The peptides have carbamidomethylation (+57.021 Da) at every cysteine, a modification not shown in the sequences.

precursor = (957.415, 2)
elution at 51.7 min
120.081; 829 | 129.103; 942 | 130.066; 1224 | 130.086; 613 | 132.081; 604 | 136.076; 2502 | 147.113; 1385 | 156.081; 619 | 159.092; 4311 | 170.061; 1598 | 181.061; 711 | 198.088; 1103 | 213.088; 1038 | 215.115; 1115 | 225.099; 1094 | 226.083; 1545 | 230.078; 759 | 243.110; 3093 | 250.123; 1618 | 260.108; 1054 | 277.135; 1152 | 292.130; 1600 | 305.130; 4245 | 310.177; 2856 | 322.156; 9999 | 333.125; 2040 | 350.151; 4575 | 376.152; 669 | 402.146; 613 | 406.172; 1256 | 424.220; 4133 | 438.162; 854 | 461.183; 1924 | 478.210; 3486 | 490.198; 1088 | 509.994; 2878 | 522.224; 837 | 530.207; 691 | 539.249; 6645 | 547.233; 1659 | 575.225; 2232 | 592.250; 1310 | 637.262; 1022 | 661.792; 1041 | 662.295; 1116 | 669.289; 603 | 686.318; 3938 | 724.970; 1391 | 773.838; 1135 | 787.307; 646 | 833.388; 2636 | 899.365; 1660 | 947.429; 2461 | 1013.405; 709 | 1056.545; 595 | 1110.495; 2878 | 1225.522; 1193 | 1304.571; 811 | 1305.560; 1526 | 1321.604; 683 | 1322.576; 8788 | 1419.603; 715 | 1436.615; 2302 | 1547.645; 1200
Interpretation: WYQNPDYNFFN[Deamidated]NYK (confidence 0.90); WYQNPDYNFFNN[Deamidated]YK (confidence 0.10)
Too few site-determining ions to place the modification firmly.
Theoretical neutral mass: 1912.8057 Da
Explained intensity: 77%
Cleavages seen: 12 of 13
From protein: Beta-galactoside alpha-2,6-sialyltransferase 1 (ST6GAL1, P15907)
Taxon: Homo sapiens
Neutral mass: 1912.815 Da
Order taken from the database: W1-Y2
Matched peaks (first sequence):
m/z 322.156: a2
m/z 1322.576: y10
m/z 539.249: y4
m/z 350.151: b2
m/z 159.092: imm W
m/z 424.220: y3
m/z 686.318: y5
m/z 478.210: b3
m/z 243.110: QN internal
m/z 1110.495: y8
m/z 310.177: y2
m/z 833.388: y6
m/z 136.076: imm Y
m/z 947.429: y7
m/z 1436.615: y11
m/z 575.225: b4-NH3
m/z 461.183: b3-NH3
m/z 547.233: y8-NH3^2
m/z 292.130: YQ internal
m/z 1305.560: y10-NH3
m/z 147.113: y1
m/z 592.250: b4
m/z 406.172: YQN internal
m/z 1547.645: y12-NH3
m/z 1225.522: y9
m/z 773.838: y12-H2O^2
m/z 662.295: y10^2+i
m/z 215.115: QN-CO internal
m/z 490.198: NPDY internal
m/z 661.792: y10^2
m/z 213.088: PD internal
m/z 637.262: PDYNF internal
m/z 129.103: y1-H2O
m/z 522.224: y4-NH3
m/z 120.081: imm F
m/z 1304.571: y10-H2O
m/z 230.078: N[Deamidated]N internal
m/z 1419.603: y11-NH3
m/z 376.152: PDY internal
m/z 787.307: b6-NH3
m/z 130.086: y1-NH3
m/z 669.289: y5-NH3

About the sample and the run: Organism(s): Homo sapiens. Digestion enzyme: trypsin. Peptides were fragmented with HCD.